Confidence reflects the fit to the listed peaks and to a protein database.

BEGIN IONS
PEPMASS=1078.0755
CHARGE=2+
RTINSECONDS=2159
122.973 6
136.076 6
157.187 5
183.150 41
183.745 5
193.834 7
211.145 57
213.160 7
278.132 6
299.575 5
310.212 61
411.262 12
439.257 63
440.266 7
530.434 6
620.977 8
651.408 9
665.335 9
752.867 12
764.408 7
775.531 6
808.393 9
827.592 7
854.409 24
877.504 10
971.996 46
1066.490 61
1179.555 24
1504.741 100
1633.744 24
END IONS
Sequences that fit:
1. IVPIVEPEVLPDGEHNLER (prob. 0.90)
Mass error: +2.0 ppm
Explained intensity: 76%
Bonds covered: 6 of 18
Fragment matches:
ion	m/z
PI-CO internal	183.150
PI internal	211.145
b2	213.160
b3	310.212
PIVE internal	439.257
b6	651.408
y13++	752.867
y14-H2O++	808.393
y7	854.409
b8	877.504
y17++	971.996
y9	1066.490
y13	1504.741

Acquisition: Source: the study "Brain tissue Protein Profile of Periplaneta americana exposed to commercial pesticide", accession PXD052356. Source species: Periplaneta americana. Recorded for this sample: material: brain tissue; treatment: commercial pesticide (Laxman Rekha). Digested with trypsin. The fragmentation method was HCD, and the measurements were made on Q Exactive.